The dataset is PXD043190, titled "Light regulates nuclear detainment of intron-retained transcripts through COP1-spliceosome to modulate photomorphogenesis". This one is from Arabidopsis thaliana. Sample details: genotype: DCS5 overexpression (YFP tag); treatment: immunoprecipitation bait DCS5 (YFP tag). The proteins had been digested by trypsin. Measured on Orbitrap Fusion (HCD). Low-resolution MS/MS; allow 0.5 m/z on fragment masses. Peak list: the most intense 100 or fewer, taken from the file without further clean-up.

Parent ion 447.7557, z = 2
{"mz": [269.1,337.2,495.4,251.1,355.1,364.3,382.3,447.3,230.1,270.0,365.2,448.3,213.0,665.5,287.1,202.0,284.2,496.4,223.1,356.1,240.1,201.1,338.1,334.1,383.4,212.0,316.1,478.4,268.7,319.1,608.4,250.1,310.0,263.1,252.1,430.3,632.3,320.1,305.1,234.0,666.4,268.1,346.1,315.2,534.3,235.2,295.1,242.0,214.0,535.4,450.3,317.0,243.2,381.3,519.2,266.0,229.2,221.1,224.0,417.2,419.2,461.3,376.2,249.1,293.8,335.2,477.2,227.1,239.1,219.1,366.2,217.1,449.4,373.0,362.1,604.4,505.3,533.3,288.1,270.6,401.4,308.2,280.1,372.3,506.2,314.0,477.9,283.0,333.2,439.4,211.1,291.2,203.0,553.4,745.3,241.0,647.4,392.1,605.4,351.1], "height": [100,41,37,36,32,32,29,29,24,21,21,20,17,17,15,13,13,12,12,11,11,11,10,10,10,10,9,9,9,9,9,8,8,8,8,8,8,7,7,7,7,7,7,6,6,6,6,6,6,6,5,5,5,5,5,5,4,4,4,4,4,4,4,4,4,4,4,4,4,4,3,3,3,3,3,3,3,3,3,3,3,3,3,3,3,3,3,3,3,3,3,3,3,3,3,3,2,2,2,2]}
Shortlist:
1. DNGLLLHI | confident
Chemical formula: C40H67N11O12; Bond coverage: 4 of 7; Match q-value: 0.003; Protein's organism: Arabidopsis thaliana; Neutral mass: 893.497 Da; Peptide ends: one end was not made by the enzyme
Fragment assignments:
* 202.0 = a2+
* 212.0 = b2-H2O+
* 213.0 = b2-NH3+
* 230.1 = b2+
* 251.1 = y2-H2O+
* 269.1 = y2+ or b3-H2O+
* 287.1 = b3+
* 364.3 = y3-H2O+
* 382.3 = y3+
* 383.4 = y3+ 13C
* 495.4 = y4+
* 496.4 = y4+ 13C
* 608.4 = y5+
* 665.5 = y6+
* 666.4 = y6+ 13C